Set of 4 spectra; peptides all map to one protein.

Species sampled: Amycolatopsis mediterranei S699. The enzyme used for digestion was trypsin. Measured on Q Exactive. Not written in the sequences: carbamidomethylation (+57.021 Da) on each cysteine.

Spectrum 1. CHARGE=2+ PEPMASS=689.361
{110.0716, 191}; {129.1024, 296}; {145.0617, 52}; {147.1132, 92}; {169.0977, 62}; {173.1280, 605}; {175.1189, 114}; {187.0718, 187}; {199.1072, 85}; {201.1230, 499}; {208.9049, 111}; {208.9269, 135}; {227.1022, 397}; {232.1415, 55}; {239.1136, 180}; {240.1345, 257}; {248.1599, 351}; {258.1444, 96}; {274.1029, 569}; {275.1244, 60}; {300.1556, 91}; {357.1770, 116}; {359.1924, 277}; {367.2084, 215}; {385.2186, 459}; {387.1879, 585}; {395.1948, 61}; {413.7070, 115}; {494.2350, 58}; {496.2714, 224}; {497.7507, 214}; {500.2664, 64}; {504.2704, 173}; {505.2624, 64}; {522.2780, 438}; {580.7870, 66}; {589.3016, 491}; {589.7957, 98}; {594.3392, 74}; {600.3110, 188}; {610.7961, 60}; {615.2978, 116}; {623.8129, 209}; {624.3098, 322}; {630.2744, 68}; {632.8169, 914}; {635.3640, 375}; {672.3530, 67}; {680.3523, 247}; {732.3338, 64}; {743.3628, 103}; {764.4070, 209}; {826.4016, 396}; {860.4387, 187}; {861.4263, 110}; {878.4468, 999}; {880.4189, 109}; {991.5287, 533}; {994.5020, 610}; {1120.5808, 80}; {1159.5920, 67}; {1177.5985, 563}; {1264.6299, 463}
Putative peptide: ISGEINELHHTK (confidence 99%)
Marked peaks: 110.07 immonium H, 129.10 y1-H2O, 145.06 internal-SG, 147.11 y1, 173.13 a2, 187.07 internal-GE, 201.12 b2, 239.11 internal-HT, 240.13 b3-H2O, 248.16 y2, 258.14 b3, 274.10 internal-SGE, 275.12 internal-HH, 300.16 internal-GEI, 357.18 internal-EIN, 359.19 a4, 367.21 y3-H2O, 385.22 y3, 387.19 b4, 494.24 internal-NELH, 496.27 y8++, 500.27 b5, 504.27 y4-H2O, 522.28 y4, 580.79 y10-NH3++, 589.30 y10++, 623.81 y11-H2O++, 624.31 y11-NH3++, 632.82 y11++, 635.36 y5, 680.35 prec-H2O++, 743.36 b7, 764.41 y6, 860.44 y7-H2O, 861.43 y7-NH3, 878.45 y7, 991.53 y8, 1120.58 y9, 1159.59 y10-H2O, 1177.60 y10, 1264.63 y11

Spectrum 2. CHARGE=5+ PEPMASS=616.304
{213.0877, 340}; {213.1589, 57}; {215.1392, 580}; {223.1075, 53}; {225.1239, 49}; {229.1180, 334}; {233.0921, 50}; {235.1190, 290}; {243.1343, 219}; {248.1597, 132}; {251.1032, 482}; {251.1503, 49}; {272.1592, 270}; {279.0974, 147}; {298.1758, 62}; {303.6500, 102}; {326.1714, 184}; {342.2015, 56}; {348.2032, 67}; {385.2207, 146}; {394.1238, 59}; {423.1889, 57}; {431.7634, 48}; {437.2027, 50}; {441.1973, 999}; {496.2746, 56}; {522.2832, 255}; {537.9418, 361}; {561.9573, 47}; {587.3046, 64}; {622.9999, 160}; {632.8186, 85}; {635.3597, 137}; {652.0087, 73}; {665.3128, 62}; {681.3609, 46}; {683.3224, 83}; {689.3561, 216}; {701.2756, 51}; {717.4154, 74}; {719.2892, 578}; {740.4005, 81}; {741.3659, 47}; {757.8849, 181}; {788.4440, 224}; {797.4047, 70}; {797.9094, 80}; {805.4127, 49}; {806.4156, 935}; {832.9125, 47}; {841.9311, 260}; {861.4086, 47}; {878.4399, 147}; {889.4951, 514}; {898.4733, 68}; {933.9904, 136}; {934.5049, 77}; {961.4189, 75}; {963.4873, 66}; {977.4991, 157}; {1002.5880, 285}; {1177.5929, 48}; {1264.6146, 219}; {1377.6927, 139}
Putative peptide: ELPDLDYDYSALAPHISGEINELHHTK (confidence 99%)
Marked peaks: 213.09 internal-PD, 215.14 a2, 223.11 internal-YS-CO, 225.12 b2-H2O, 229.12 internal-DL, 233.09 internal-YS-H2O, 235.12 internal-PH, 243.13 b2, 248.16 y2, 251.10 internal-YS, 251.15 internal-HI, 272.16 internal-SAL, 279.10 internal-DY, 326.17 internal-LPD, 348.20 internal-PHI, 385.22 y3, 394.12 internal-DYD, 437.20 b4-H2O, 441.20 internal-PDLD, 496.27 y8++, 522.28 y4, 537.94 y14+++, 623.00 y17+++, 632.82 y11++, 635.36 y5, 652.01 y18+++, 665.31 b6-H2O, 683.32 b6, 689.36 y12++, 719.29 internal-PDLDYD, 757.88 y13++, 797.40 y14-H2O++, 797.91 y14-NH3++, 806.42 y14++, 832.91 y15-H2O++, 841.93 y15++, 861.41 y7-NH3, 878.44 y7, 898.47 y16++, 933.99 y17++, 961.42 b8, 977.50 y18++, 1177.59 y10, 1264.61 y11, 1377.69 y12

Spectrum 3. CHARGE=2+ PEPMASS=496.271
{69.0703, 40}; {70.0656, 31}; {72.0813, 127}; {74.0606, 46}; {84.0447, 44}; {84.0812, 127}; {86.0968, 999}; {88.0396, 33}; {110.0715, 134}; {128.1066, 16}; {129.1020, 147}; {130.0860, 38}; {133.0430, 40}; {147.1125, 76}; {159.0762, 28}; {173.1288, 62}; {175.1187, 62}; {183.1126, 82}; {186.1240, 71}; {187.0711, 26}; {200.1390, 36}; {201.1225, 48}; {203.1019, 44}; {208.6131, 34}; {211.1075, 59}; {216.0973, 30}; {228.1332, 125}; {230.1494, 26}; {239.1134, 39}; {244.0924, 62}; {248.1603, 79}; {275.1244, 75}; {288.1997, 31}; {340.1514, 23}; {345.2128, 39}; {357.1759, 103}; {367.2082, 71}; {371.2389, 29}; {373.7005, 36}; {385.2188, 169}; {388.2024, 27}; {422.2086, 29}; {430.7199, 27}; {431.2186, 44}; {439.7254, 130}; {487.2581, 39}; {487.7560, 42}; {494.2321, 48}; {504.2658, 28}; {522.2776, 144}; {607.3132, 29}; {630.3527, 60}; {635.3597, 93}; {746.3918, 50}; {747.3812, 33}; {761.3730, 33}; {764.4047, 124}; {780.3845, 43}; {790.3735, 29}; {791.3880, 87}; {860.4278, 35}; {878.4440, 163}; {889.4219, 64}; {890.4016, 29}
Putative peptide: INELHHTK (confidence 99%)
Marked peaks: 74.06 immonium T, 84.04 immonium E-H2O, 84.08 immonium K-NH3, 86.10 immonium L/I, 110.07 immonium H, 129.10 y1-H2O, 130.09 y1-NH3, 147.11 y1, 200.14 a2, 211.11 b2-NH3, 216.10 internal-NE-CO, 228.13 b2, 230.15 y2-H2O, 239.11 internal-HT, 244.09 internal-NE, 248.16 y2, 275.12 internal-HH, 340.15 b3-NH3, 357.18 b3, 367.21 y3-H2O, 373.70 y6-H2O++, 385.22 y3, 430.72 y7-H2O++, 431.22 y7-NH3++, 439.73 y7++, 487.26 prec-H2O++, 487.76 prec-NH3++, 494.23 internal-NELH, 504.27 y4-H2O, 522.28 y4, 607.31 b5, 635.36 y5, 746.39 y6-H2O, 747.38 y6-NH3, 764.40 y6, 860.43 y7-H2O, 878.44 y7

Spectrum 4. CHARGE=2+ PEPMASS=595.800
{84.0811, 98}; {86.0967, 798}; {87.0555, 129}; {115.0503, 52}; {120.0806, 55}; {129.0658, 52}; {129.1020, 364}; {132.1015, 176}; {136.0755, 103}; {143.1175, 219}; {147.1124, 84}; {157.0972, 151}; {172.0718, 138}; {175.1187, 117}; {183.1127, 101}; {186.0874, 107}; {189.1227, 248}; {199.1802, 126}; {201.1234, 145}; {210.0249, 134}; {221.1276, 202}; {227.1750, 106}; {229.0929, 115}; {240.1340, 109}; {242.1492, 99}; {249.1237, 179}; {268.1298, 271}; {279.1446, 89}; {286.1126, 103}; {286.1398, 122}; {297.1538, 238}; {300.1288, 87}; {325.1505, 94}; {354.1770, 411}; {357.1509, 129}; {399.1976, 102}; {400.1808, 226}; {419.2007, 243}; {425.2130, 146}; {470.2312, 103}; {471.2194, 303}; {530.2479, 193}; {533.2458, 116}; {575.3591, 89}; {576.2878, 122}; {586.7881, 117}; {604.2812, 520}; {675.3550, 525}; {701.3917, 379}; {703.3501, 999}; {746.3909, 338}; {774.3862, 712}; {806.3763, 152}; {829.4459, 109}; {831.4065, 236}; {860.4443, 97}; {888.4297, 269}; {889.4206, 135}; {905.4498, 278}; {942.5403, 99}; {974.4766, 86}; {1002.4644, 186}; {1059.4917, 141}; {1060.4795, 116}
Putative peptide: RFDNAVAGGNGL (confidence 99%)
Marked peaks: 86.10 immonium L/I, 87.06 immonium N, 115.05 internal-GG, 120.08 immonium F, 129.07 internal-AG, 132.10 y1, 172.07 internal-GN, 186.09 internal-NA, 189.12 y2, 229.09 internal-GGN, 242.15 internal-AVA, 286.11 internal-GGNG, 286.14 y3-NH3, 300.13 internal-AGGN, 400.18 y5-NH3, 419.20 b3, 471.22 y6-NH3, 530.25 b11++, 533.25 b4, 576.29 a5, 586.79 prec-H2O++, 604.28 b5, 675.36 a6, 703.35 b6, 746.39 a7, 774.39 b7, 831.41 b8, 888.43 b9, 974.48 a10, 1002.46 b10, 1059.49 b11

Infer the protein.
Superoxide dismutase (RAM_43515, A0A9R0P6M6).

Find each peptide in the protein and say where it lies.
ELPDLDYDYSALAPHISGEINELHHTK (5-31), ISGEINELHHTK (20-31), INELHHTK (24-31), RFDNAVAGGNGL (193-204).

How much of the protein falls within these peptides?
They account for 39 of the protein's 207 residues (19%).